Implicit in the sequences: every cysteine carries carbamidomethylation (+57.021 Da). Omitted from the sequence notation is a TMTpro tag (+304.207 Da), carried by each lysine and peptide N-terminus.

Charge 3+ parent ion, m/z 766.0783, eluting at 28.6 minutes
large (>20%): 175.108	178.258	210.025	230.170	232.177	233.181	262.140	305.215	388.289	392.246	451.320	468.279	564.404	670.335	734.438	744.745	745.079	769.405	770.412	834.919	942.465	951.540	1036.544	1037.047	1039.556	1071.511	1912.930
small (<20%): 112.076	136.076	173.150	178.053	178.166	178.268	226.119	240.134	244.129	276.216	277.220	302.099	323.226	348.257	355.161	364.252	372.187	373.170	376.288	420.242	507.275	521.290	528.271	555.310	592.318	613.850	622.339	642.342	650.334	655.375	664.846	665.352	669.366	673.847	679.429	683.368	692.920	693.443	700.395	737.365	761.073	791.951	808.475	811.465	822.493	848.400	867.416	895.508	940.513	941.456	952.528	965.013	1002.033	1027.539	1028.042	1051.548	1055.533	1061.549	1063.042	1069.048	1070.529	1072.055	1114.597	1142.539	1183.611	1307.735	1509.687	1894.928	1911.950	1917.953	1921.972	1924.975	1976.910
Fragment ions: 451.320 is y1 | 745.079 is parent-CH4SO+++ isotope | 564.404 is y2 | 305.215 is cleaved tag | 744.745 is parent-CH4SO+++ | 392.246 is b1 | 952.528 is y6 | 679.429 is y3 | 521.290 is b2 | 650.334 is b3 | 692.920 is y7++ | 808.475 is y4 | 895.508 is y5 | 622.339 is a3 | 848.400 is b5-CH4SO | 364.252 is a1
Top hit: SEEDM(+15.99)KGSEDLK
Certainty: secure
Modifications: oxidation on M5 | Calculated mass: 2295.2086 Da | Bond coverage: 10 of 11 | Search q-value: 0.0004 | Taxon: Mus musculus | Neutral mass: 2295.213 Da | Order not shown by the fragments: D4-M5

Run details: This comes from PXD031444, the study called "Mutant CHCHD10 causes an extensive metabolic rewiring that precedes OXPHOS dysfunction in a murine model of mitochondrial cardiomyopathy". The sample derives from Mus musculus. Digestion was done with trypsin. The measurements used Orbitrap Fusion Lumos as the mass spectrometer and HCD for fragmentation.